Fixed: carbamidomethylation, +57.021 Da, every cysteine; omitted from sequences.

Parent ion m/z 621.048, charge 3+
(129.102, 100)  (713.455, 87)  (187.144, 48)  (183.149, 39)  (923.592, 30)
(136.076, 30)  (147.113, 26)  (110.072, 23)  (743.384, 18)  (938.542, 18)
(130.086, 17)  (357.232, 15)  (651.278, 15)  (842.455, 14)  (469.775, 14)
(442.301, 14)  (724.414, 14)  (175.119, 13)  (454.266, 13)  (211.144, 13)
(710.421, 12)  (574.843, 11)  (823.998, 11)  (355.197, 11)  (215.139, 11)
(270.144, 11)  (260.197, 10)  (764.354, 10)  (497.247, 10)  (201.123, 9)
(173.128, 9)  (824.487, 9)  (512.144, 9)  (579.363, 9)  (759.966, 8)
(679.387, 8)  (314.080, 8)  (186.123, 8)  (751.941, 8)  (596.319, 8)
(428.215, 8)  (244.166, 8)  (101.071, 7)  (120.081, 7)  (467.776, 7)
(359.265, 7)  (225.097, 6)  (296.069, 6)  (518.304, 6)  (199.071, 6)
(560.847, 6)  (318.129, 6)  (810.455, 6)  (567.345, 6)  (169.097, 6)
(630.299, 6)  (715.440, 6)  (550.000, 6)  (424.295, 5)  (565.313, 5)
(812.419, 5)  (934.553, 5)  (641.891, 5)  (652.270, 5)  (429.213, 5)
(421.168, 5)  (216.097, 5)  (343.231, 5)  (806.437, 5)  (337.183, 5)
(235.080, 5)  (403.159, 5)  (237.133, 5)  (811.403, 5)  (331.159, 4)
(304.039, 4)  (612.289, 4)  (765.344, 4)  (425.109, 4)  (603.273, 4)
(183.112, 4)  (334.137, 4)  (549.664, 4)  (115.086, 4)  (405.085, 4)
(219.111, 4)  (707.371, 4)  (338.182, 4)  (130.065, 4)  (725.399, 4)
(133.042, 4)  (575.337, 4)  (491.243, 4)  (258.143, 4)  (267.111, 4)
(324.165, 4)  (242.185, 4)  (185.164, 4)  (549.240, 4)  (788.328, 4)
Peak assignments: imm. H = 110.072; y1-H2O = 129.102; y1-NH3 = 130.086; y1 = 147.113; a2 = 187.144; b2 = 215.139; y2-H2O = 242.185; internal-ASV = 258.143; y2 = 260.197; internal-VHS = 324.165; b3 = 343.231; internal-PASV = 355.197; y7++ = 357.232; y3 = 359.265; b4-H2O = 424.295; b4 = 442.301; internal-PASVV = 454.266; b9++ = 469.775; b10++ = 518.304; b11++ = 574.843; b5 = 579.363; y13++ = 641.891; y14++ = 710.421; y7 = 713.455; b15++ = 751.941; y16++ = 823.998; y9 = 923.592; b9 = 938.542
Possible sequences:
1. TLKVHSSGKPIPASVVLK: 99%
Formula: C85H149N23O23
From protein: A-kinase anchor protein 4 (AKAP4, Q5JQC9)
Organism: Homo sapiens

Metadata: The sample under study is from Homo sapiens. Recorded for this sample: material: ejaculated spermatozoa. Protease for the digest: trypsin. Method used for fragmentation: HCD.